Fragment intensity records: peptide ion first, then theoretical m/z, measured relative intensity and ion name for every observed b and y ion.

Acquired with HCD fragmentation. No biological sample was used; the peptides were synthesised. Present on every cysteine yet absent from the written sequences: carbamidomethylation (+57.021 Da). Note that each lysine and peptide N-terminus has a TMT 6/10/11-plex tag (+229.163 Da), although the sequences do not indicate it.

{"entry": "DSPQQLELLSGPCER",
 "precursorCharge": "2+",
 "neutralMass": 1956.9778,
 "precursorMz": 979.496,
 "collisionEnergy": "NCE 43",
 "mz": [175.119, 304.162, 345.197, 432.229, 464.192, 529.282, 561.245, 618.266, 657.341, 705.298, 785.399, 818.383, 898.483, 931.467, 1027.526, 1060.509, 1140.610, 1173.593, 1301.652],
 "intensity": [43.0, 8.0, 100.0, 44.0, 2.0, 3.0, 9.0, 12.0, 17.0, 10.0, 19.0, 5.0, 6.0, 9.0, 9.0, 4.0, 3.0, 3.0, 1.0],
 "ion": ["y1", "y2", "b1", "b2", "y3", "b3", "y4", "y5", "b4", "y6", "b5", "y7", "b6", "y8", "b7", "y9", "b8", "y10", "y11"]}

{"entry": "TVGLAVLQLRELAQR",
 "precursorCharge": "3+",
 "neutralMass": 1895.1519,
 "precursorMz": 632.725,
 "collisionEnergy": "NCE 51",
 "mz": [175.119, 303.178, 331.218, 374.215, 430.286, 443.267, 487.299, 600.392, 613.372, 616.341, 640.916, 671.429, 705.433, 770.497, 783.478, 883.581, 1011.640],
 "intensity": [61.0, 7.0, 33.0, 9.0, 18.0, 3.0, 100.0, 76.0, 2.0, 12.0, 2.0, 62.0, 1.0, 15.0, 1.0, 3.0, 1.0],
 "ion": ["y1", "y2", "b1", "y3", "b2", "y7 2+", "y4", "b4", "y10 2+", "y5", "b10 2+", "b5", "y12 2+", "b6", "y14 2+", "b7", "b8"]}

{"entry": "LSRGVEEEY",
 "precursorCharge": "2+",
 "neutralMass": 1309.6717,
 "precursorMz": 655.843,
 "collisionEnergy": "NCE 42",
 "mz": [182.081, 311.124, 322.208, 343.254, 371.742, 430.286, 436.264, 500.785, 565.306, 586.387, 742.477, 871.520, 881.400, 968.432, 1000.562],
 "intensity": [100.0, 6.6, 27.9, 47.5, 8.2, 18.0, 96.7, 86.9, 47.5, 8.2, 8.2, 18.0, 8.2, 21.3, 9.8],
 "ion": ["y1", "y2", "b4 2+", "b1", "b5 2+", "b2", "b6 2+", "b7 2+", "b8 2+", "b3", "b5", "b6", "y7", "y8", "b7"]}

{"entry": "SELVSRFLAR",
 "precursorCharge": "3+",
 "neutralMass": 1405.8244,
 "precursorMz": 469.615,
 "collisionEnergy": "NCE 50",
 "mz": [175.119, 246.156, 317.202, 359.240, 424.759, 446.245, 451.269, 481.301, 506.309, 559.329, 658.397, 745.429],
 "intensity": [60.0, 11.0, 32.0, 9.0, 1.0, 100.0, 8.0, 1.0, 15.0, 31.0, 8.0, 2.0],
 "ion": ["y1", "y2", "b1", "y3", "y7 2+", "b2", "b6 2+", "y8 2+", "y4", "b3", "b4", "b5"]}

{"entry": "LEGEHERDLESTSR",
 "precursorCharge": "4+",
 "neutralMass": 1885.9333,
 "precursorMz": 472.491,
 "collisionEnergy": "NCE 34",
 "mz": [175.119, 182.103, 225.619, 262.151, 343.254, 360.859, 363.199, 398.214, 399.202, 410.534, 436.896, 450.231, 462.735, 472.297, 472.555, 479.911, 482.246, 508.921, 529.318, 546.768, 579.273, 598.299, 615.297, 654.841, 658.361, 679.818, 692.357, 708.329, 719.362, 762.878, 772.850, 807.384, 813.402],
 "intensity": [24.0, 2.0, 4.0, 24.0, 24.0, 5.0, 34.0, 14.0, 100.0, 60.0, 11.0, 93.0, 5.0, 40.0, 9.0, 31.0, 23.0, 8.0, 46.0, 77.0, 22.0, 51.0, 66.0, 24.0, 59.0, 5.0, 12.0, 13.0, 26.0, 4.0, 12.0, 5.0, 1.0],
 "ion": ["y1", "y3 2+", "y4 2+", "y2", "b1", "b7 3+", "y3", "b5 2+", "b8 3+", "y10 3+", "b9 3+", "y4", "b6 2+", "b2", "y12 3+", "b10 3+", "y8 2+", "b11 3+", "b3", "y9 2+", "y5", "b8 2+", "y10 2+", "b9 2+", "b4", "y11 2+", "y6", "y12 2+", "b10 2+", "b11 2+", "y13 2+", "y7", "b12 2+"]}

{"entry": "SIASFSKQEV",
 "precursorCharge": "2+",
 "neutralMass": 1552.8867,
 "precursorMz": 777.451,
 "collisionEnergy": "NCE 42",
 "mz": [317.202, 430.286, 501.323, 588.355, 590.361, 654.390, 732.445, 735.424, 819.477, 822.456, 966.546, 1053.578, 1124.615, 1237.699],
 "intensity": [100.0, 59.0, 48.0, 43.0, 10.0, 10.0, 10.0, 17.0, 14.0, 14.0, 11.0, 8.0, 13.0, 7.0],
 "ion": ["b1", "b2", "b3", "b4", "b7 2+", "b8 2+", "y4", "b5", "y5", "b6", "y6", "y7", "y8", "y9"]}

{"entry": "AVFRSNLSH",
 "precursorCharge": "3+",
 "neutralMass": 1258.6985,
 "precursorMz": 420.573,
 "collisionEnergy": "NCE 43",
 "mz": [156.077, 243.109, 301.207, 352.226, 356.193, 395.742, 400.276, 452.764, 509.306, 547.344, 904.520],
 "intensity": [100.0, 11.0, 31.0, 11.0, 1.0, 5.0, 36.0, 20.0, 2.0, 16.0, 5.0],
 "ion": ["y1", "y2", "b1", "b4 2+", "y3", "b5 2+", "b2", "b6 2+", "b7 2+", "b3", "b6"]}

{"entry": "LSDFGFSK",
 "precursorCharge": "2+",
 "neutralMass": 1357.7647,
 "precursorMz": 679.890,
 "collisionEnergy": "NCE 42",
 "mz": [343.254, 376.276, 430.286, 463.308, 545.313, 610.376, 667.398, 692.382, 749.403, 814.466, 896.472, 929.493, 983.504, 1016.525],
 "intensity": [53.0, 39.0, 21.0, 42.0, 100.0, 13.0, 22.0, 12.0, 18.0, 28.0, 9.0, 6.0, 4.0, 13.0],
 "ion": ["b1", "y1", "b2", "y2", "b3", "y3", "y4", "b4", "b5", "y5", "b6", "y6", "b7", "y7"]}

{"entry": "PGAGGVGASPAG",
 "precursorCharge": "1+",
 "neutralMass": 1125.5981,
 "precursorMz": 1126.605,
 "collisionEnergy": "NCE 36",
 "mz": [244.129, 327.223, 331.161, 384.244, 455.282, 512.303, 569.324, 668.393, 725.414, 796.451, 883.484, 980.536, 1051.573],
 "intensity": [23.0, 3.0, 8.0, 48.0, 62.0, 42.0, 100.0, 60.0, 88.0, 81.0, 60.0, 1.0, 5.0],
 "ion": ["y3", "b1", "y4", "b2", "b3", "b4", "b5", "b6", "b7", "b8", "b9", "b10", "b11"]}

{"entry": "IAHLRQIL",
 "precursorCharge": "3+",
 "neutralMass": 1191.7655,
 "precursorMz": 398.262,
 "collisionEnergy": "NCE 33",
 "mz": [132.102, 245.186, 276.179, 332.721, 343.254, 390.248, 410.771, 414.291, 425.767, 474.801, 529.346, 531.343, 551.350, 642.430, 664.434, 779.489],
 "intensity": [28.0, 2.0, 27.0, 4.0, 36.0, 9.0, 95.0, 100.0, 1.0, 89.0, 31.0, 19.0, 22.0, 43.0, 3.0, 4.0],
 "ion": ["y1", "y2", "b3 2+", "b4 2+", "b1", "y6 2+", "b5 2+", "b2", "y7 2+", "b6 2+", "y4", "b7 2+", "b3", "y5", "b4", "y6"]}

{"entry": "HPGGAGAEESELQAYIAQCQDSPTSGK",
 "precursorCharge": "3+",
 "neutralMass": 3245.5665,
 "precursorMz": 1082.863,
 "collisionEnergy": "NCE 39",
 "mz": [289.666, 311.192, 325.185, 353.695, 367.229, 376.276, 389.214, 433.297, 453.735, 464.282, 518.256, 520.329, 521.303, 561.773, 578.325, 621.377, 626.294, 649.362, 682.836, 706.383, 718.430, 746.865, 777.421, 782.384, 805.462, 906.463, 920.489, 1035.506, 1048.547, 1122.538, 1208.578, 1251.580, 1336.636, 1364.664, 1407.674, 1492.723, 1563.760],
 "intensity": [7.0, 5.0, 10.0, 40.0, 100.0, 35.0, 29.0, 35.0, 58.0, 4.0, 55.0, 39.0, 12.0, 47.0, 9.0, 23.0, 65.0, 19.0, 24.0, 21.0, 88.0, 13.0, 31.0, 14.0, 55.0, 31.0, 25.0, 23.0, 13.0, 10.0, 14.0, 34.0, 11.0, 12.0, 14.0, 11.0, 5.0],
 "ion": ["b4 2+", "y4 2+", "b5 2+", "b6 2+", "b1", "y1", "b7 2+", "y2", "b8 2+", "b2", "b9 2+", "y3", "b3", "b10 2+", "b4", "y4", "b11 2+", "b5", "b12 2+", "b6", "y5", "b13 2+", "b7", "b14 2+", "y6", "b8", "y7", "b9", "y8", "b10", "y9", "b11", "y10", "b12", "y11", "b13", "b14"]}

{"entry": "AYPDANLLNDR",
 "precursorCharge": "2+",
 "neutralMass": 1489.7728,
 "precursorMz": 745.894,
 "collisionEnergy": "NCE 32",
 "mz": [175.119, 290.146, 301.207, 404.189, 464.271, 514.262, 517.273, 561.323, 595.794, 630.357, 676.350, 744.400, 747.387, 815.437, 861.430, 930.464, 974.514, 1027.517, 1087.599, 1190.580, 1201.641, 1316.668],
 "intensity": [79.0, 11.0, 76.0, 6.0, 77.0, 4.0, 7.0, 1.0, 4.0, 6.0, 65.0, 5.0, 12.0, 100.0, 39.0, 9.0, 23.0, 76.0, 11.0, 33.0, 5.0, 30.0],
 "ion": ["y1", "y2", "b1", "y3", "b2", "y9 2+", "y4", "b3", "y10 2+", "y5", "b4", "y6", "b5", "y7", "b6", "y8", "b7", "y9", "b8", "y10", "b9", "b10"]}

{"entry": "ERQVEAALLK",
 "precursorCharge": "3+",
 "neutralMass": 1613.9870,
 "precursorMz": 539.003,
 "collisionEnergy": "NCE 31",
 "mz": [245.184, 258.161, 301.726, 322.190, 359.213, 371.724, 376.276, 436.245, 471.764, 489.360, 507.283, 515.314, 563.825, 602.444, 620.367, 628.898, 673.481, 742.441, 744.518, 871.484, 873.561, 942.521, 972.629, 1013.558, 1100.688, 1126.642, 1239.726],
 "intensity": [2.0, 11.0, 3.0, 14.0, 5.0, 6.0, 74.0, 68.0, 37.0, 100.0, 73.0, 9.0, 72.0, 46.0, 25.0, 13.0, 33.0, 3.0, 34.0, 8.0, 9.0, 8.0, 5.0, 16.0, 4.0, 13.0, 7.0],
 "ion": ["y2 2+", "b2 2+", "y3 2+", "b3 2+", "b1", "b4 2+", "y1", "b5 2+", "b6 2+", "y2", "b7 2+", "b2", "b8 2+", "y3", "b9 2+", "y9 2+", "y4", "b4", "y5", "b5", "y6", "b6", "y7", "b7", "y8", "b8", "b9"]}